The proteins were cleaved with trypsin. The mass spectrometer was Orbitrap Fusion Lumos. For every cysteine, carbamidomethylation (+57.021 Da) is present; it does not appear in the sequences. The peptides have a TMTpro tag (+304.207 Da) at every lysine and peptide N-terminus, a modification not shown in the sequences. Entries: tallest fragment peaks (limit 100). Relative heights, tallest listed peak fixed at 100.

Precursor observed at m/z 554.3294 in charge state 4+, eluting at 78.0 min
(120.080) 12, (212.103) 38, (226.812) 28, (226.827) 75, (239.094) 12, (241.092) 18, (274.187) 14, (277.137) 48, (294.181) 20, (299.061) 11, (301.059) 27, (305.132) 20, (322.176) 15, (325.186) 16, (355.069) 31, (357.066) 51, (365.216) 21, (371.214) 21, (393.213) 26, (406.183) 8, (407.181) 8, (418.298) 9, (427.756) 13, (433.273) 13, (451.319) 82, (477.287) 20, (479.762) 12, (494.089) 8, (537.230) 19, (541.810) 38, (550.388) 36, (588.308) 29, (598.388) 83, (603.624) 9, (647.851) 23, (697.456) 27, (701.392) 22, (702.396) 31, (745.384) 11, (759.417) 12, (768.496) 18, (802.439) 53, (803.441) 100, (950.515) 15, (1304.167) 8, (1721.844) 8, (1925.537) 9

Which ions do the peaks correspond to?
  371.21 b4^2
  427.76 b5^2
  451.32 y1
  477.29 b6^2
  541.81 b7^2
  550.39 y2
  647.85 b9^2

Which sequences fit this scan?
- GEIHIVEPDLASVVK (confidence 99%)

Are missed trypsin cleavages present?
No site was missed.